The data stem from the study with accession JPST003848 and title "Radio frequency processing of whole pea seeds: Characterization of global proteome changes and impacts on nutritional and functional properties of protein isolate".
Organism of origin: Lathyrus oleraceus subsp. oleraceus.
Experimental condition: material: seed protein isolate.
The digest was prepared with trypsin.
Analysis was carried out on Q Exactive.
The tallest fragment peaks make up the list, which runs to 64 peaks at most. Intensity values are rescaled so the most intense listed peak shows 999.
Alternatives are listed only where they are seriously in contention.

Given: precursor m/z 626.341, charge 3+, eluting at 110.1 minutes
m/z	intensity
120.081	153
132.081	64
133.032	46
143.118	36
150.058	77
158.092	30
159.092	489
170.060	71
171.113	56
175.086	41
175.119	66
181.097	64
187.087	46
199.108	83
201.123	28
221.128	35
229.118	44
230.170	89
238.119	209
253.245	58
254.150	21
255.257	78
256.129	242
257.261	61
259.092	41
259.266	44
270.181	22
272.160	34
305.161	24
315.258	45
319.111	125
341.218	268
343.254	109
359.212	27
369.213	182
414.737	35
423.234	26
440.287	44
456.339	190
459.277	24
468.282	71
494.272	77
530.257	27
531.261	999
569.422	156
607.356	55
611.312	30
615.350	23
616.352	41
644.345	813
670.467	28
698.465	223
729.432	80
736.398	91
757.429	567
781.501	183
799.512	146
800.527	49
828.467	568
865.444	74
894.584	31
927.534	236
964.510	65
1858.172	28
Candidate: [+229.1629]-EGDIIAVPTGIVFWM
Confidence: secure, 99%
Formula: C86[13C]4H138N17[15N]O23S; Intensity explained: 65%; Bond coverage: 7 of 14; Order taken from the database: G2-D3, P8-W14
Fragment assignments:
120.081: F immonium
143.118: int(AV-CO)
150.058: y1+
159.092: W immonium
171.113: int(AV)
181.097: int(PT-H2O)
199.108: int(PT)
201.123: int(DI-CO)
229.118: int(DI)
230.170: tag ion
238.119: int(PTG-H2O)
254.150: int(TGI-H2O)
256.129: int(PTG)
270.181: int(GIV)
272.160: int(TGI)
359.212: b1+
369.213: int(AVPT)
468.282: int(PTGIV)
531.261: b3+
615.350: int(PTGIVF)
616.352: a4+
644.345: b4+
729.432: a5+
757.429: b5+
828.467: b6+
927.534: b7+